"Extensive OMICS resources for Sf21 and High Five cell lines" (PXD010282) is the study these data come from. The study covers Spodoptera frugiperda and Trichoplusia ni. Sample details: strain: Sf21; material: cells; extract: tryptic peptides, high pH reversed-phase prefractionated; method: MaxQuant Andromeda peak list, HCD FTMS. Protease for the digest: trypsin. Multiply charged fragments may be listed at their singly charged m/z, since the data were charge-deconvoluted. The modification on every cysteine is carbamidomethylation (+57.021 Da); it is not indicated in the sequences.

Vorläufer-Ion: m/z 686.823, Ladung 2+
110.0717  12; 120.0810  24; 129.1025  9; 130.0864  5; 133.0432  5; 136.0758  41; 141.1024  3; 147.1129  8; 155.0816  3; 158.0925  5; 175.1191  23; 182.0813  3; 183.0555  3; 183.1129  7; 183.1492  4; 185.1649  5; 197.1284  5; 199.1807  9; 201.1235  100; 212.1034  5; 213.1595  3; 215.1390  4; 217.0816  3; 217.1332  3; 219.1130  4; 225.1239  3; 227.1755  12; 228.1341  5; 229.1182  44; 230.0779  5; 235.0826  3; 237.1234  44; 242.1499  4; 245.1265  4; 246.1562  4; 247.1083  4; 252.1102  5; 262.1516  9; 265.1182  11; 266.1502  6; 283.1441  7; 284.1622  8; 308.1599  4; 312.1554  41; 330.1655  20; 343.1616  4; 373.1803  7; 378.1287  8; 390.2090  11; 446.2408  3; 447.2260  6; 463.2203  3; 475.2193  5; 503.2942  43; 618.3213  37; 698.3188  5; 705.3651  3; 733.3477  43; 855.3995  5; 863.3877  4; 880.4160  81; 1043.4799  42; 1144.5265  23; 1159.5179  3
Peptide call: DLTYFDDIQSR
Confidence: very strong, 99%
Close rivals: none
Modified residues: none; Chemical formula: C60H89N15O22; Calculated mass: 1371.6307 Da; Share of listed intensity explained: 79%; Bonds covered: 9 of 10; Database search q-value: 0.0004; Order not fixed by the main ion series: D1-L2
Peak annotations: 120.0810 imm F, 136.0758 imm Y, 158.0925 y1-NH3, 175.1191 y1, 197.1284 internal LT-H2O, 201.1235 a2, 215.1390 internal LT, 229.1182 b2, 237.1234 internal TY-CO, 242.1499 internal IQ, 245.1265 y2-NH3, 247.1083 internal TY-H2O, 262.1516 y2, 265.1182 internal TY, 312.1554 b3-H2O, 330.1655 b3, 373.1803 y3-NH3, 378.1287 internal FDD, 390.2090 y3, 475.2193 b4-H2O, 503.2942 y4, 618.3213 y5, 733.3477 y6, 863.3877 y7-NH3, 880.4160 y7, 1043.4799 y8, 1144.5265 y9